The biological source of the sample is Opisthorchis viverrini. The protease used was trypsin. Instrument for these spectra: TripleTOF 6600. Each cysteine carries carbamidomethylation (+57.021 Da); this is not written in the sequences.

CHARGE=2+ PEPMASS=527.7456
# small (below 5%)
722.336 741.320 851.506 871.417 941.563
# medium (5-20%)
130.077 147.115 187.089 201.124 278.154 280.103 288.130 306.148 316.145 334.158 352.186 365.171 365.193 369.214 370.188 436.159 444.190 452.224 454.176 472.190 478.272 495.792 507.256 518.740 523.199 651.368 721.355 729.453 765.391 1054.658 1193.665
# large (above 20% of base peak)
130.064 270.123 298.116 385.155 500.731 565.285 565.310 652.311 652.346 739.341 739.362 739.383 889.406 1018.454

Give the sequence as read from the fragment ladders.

Precursor: m/z 527.7456; charge: 2+; neutral mass: 1053.477 Da.

y ladder as read from the C-terminus, with water plus a proton (19.018) as the base:
y1 147.115: +128.097 = K
y2 278.154: +131.039 = M
y3 365.193: +87.039 = S
y4 478.272: +113.079 = L/I
y5 565.310: +87.038 = S
y6 652.346: +87.036 = S
y7 739.362: +87.016 = S
Between the last y ion and the whole peptide (MH+): 315.12 = tentatively E + W, order unknown

Putting the steps together: <gap 315.12>SSSLSMK. This is not a full sequence. Each L may be isoleucine.

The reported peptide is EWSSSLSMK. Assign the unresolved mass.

EW accounts for the 315.12 gap (calc. 315.122).
Peptide mass: 1053.480 Da (calculated).

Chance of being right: 0.99
Interpreted peaks: y1 +K 147.115 | y2 +M 278.154 | y3 +S 365.193 | y4 +L 478.272 | y5 +S 565.310 | y6 +S 652.346 | y7 +S 739.362 | y7^2 370.188 | b2 +EW 316.145 | y7-H2O 721.355 | y7-NH3 722.336 | b2-H2O 298.116 | b3-H2O 385.155 | b4-H2O 472.190 | a2 288.130 | precursor-H2O^2 518.740